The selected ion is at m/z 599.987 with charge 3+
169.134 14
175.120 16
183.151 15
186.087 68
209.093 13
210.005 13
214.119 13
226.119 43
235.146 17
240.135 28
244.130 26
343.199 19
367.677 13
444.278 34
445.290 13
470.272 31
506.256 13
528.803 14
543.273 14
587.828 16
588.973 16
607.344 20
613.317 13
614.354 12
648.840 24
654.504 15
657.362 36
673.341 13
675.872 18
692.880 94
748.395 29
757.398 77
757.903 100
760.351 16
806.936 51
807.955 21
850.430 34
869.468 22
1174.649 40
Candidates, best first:
  ANVEAQEVALLAERER 0.90
Explained intensity: 48%
Backbone bonds with an ion: 5 of 15
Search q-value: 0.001
Source protein: Coiled-coil domain-containing protein 88B (Ccdc88b, Q4QRL3)
Location: 1133-1148
Taxon: Mus musculus
Stretches of unproven order: A1-N2, Q6-E15
Peak labels:
y1+	175.12
b2+	186.09
internal NV	214.12
y8-H2O++	470.27
y11++	657.36
y12++	692.88
y13-H2O++	748.40
y13++	757.40
y13++ 13C	757.90
y14++	806.94

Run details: Source species: Mus musculus. Peptides were generated by digestion with trypsin. Note that the data were acquired on Orbitrap Exploris 480 with HCD fragmentation.